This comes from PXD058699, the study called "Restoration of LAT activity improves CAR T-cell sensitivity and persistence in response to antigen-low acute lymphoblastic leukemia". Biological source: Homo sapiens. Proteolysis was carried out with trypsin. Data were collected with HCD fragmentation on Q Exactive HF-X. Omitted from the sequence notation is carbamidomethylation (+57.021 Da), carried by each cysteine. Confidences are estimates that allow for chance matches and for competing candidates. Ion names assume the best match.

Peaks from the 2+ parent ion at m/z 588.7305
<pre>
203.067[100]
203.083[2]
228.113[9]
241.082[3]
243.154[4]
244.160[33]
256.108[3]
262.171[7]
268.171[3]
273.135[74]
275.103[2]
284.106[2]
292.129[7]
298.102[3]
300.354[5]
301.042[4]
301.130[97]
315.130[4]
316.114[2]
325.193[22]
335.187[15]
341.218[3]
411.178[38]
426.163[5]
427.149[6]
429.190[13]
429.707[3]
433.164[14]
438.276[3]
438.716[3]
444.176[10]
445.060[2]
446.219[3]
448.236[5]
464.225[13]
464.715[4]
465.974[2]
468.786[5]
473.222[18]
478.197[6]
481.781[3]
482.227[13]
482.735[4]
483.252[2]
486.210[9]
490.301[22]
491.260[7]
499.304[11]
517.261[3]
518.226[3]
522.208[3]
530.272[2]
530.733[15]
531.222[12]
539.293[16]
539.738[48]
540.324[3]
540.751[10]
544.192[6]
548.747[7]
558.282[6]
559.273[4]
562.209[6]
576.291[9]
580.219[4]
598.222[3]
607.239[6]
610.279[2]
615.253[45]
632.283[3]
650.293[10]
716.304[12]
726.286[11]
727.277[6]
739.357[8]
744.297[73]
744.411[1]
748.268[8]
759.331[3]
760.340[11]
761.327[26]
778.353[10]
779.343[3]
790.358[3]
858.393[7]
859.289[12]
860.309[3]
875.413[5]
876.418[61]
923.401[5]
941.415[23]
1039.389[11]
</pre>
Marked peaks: 301.042 [y2], 433.164 [y3], 562.209 [y4], 748.268 [y6], 1039.389 [y8], 301.130 [b2], 429.190 [b3], 486.210 [b4], 615.253 [b5], 744.297 [b6], 876.418 [b7], 438.716 [b7++], 522.208 [b8++], 203.067 [y2-H3PO4], 335.187 [y3-H3PO4], 464.225 [y4-H3PO4], 544.192 [y4-H2O], 650.293 [y6-H3PO4], 778.353 [y7-H3PO4], 941.415 [y8-H3PO4], 411.178 [b3-H2O], 598.222 [b5-NH3], 726.286 [b6-H2O], 727.277 [b6-NH3], 858.393 [b7-H2O], 429.707 [b7-H2O++], 473.222 [b8-H3PO4++], 273.135 [a2], 716.304 [a6], 539.738 [prec-H3PO4++], 580.219 [prec-NH3++], 244.160 [internal EK(+4)-H2O], 262.171 [internal EK(+4)], 292.129 [internal YQ], 298.102 [internal GEE-H2O], 315.130 [internal QGE], 316.114 [internal GEE], 444.176 [internal QGEE], 448.236 [internal GEEK(+4)], 478.197 [internal YQGE]
Peptide matches:
1) HYQGEEK(+4)S(ph)D 99%
Mods: a SILAC label on K7 and phosphorylation on S8; Chemical formula: C45H62[2H]4N13O22P; Mass error: +2.6 ppm; Share of listed intensity explained: 71%; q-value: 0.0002; Protein: General transcription factor IIF subunit 2 (GTF2F2, P13984); Precursor neutral mass: 1175.446 Da